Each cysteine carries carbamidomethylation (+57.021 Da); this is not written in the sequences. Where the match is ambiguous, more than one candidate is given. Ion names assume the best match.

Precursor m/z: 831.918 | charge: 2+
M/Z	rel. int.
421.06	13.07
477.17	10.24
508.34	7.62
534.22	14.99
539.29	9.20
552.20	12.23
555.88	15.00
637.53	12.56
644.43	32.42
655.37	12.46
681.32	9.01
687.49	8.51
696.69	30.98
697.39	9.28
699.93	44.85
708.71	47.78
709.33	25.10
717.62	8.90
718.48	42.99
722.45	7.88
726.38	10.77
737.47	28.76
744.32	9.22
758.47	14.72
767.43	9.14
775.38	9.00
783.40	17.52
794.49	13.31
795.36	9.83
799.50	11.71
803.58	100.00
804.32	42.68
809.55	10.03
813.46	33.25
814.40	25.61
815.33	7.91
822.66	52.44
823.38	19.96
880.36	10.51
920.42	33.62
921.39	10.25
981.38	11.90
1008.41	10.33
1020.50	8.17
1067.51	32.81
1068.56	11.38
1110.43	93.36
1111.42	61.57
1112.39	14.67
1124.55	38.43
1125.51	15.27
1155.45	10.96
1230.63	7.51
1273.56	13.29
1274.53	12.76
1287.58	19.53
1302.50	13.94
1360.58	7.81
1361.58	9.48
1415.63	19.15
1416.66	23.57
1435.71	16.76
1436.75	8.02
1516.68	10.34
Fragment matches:
508.34 y4
655.37 y5 +F
783.40 y6 +Q
920.42 y7 +H
1067.51 y8 +F
534.22 y8++
1230.63 y9 +Y
1287.58 y10 +G
644.43 y10++
1416.66 y11 +E
708.71 y11++
758.47 y12++ +V
880.36 b7
1008.41 b8 +Q
1155.45 b9 +F
1302.50 b10 +F
1415.63 b11 +L
1516.68 b12 +T
822.66 p-H2O++
921.39 y7 iso1
1068.56 y8 iso1
Sequence: FVEGYFHQFFLTK - 0.99
Chemical formula: C84H111N17O19 | Share of listed intensity explained: 31% | Bond coverage: 12 of 12 | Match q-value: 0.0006

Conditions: Sample details: run type: standard; material: synthetic tryptic peptide pool. Fragmentation: CID; instrument: Orbitrap Fusion ETD. Low-resolution MS/MS; allow 0.5 m/z on fragment masses. Origin: chemical peptide synthesis.